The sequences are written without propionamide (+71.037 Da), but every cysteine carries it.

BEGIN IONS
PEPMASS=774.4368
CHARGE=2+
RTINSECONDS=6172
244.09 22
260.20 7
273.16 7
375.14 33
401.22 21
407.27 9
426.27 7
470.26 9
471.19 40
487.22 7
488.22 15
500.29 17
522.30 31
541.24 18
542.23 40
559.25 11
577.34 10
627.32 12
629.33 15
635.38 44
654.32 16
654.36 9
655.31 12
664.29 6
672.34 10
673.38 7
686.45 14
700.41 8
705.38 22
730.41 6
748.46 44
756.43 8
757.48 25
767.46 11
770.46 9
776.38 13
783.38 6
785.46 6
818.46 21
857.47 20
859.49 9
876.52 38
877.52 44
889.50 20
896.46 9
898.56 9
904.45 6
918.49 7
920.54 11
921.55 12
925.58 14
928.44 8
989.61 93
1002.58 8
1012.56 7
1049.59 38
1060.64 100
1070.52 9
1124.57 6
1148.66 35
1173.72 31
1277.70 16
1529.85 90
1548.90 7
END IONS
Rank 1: QDMLALQIIDLFK, almost certain
Monoisotopic mass: 1546.8429 Da
Matched intensity: 51%
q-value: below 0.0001
Neutral mass: 1546.859 Da
Residues whose order the peaks leave open: Q1-D2, L11-K13
Matched peaks: 244.09 (b2); 375.14 (b3); 407.27 (y3); 426.27 (internal-LALQ); 470.26 (internal-QIID); 471.19 (b4-NH3); 488.22 (b4); 522.30 (y4); 541.24 (b5-H2O); 542.23 (b5-NH3); 559.25 (b5); 635.38 (y5); 654.32 (b6-H2O); 655.31 (b6-NH3); 672.34 (b6); 748.46 (y6); 783.38 (b7-NH3); 859.49 (y7-NH3); 876.52 (y7); 896.46 (b8-NH3); 989.61 (y8); 1060.64 (y9); 1124.57 (b10-NH3); 1173.72 (y10)
Probable second peptide in the scan: VFPDKEVMLDAALALAAEISSK (3+, m/z 773.41): 705.38 (y7); 818.46 (y8); 889.50 (y9); 1002.58 (y10)

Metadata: The sample was sourced from Homo sapiens. Conditions of this sample: material: cerebral cortex; clinical group: chronic traumatic encephalopathy; extract: sarkosyl-insoluble fraction. The proteins had been digested by trypsin. Acquisition was done on timsTOF Pro.